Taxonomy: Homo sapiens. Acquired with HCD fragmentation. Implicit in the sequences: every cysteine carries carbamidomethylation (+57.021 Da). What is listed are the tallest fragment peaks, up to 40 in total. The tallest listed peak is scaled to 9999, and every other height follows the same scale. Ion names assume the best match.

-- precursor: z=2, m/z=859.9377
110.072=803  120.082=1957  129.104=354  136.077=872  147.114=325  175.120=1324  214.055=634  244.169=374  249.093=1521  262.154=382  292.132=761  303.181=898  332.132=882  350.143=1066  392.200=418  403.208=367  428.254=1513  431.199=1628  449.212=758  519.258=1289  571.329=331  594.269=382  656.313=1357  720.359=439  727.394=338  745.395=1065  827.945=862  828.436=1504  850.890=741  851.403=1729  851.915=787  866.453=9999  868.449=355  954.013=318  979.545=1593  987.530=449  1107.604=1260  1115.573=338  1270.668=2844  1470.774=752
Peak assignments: 110.072 [immonium H]; 136.077 [immonium Y]; 175.120 [y1]; 249.093 [b2]; 292.132 [internal YQ]; 303.181 [y2]; 332.132 [b3-H2O]; 350.143 [b3]; 431.199 [b4-H2O]; 449.212 [b4]; 519.258 [y4]; 594.269 [b5-H2O]; 656.313 [y5]; 727.394 [y12-NH3(2+)]; 827.945 [parent-CH4SO(2+)]; 866.453 [y7]; 979.545 [y8]; 1107.604 [y9]; 1270.668 [y10]; 1470.774 [y12]
Putative peptide: TM[+15.9949]TVYQIPIHSEQR [0.99]
Modified residues: oxidation on M2; Calculated monoisotopic mass: 1717.8458 Da; Mass error: +8.8 ppm; Share of listed intensity explained: 68%; Cleavages seen: 10 of 13; Protein: Zinc phosphodiesterase ELAC protein 2 (ELAC2, Q9BQ52); Protein positions: 177-190; Neutral mass: 1717.861 Da; Residues whose order the peaks leave open: T1-M2, P8-I9, S11-E12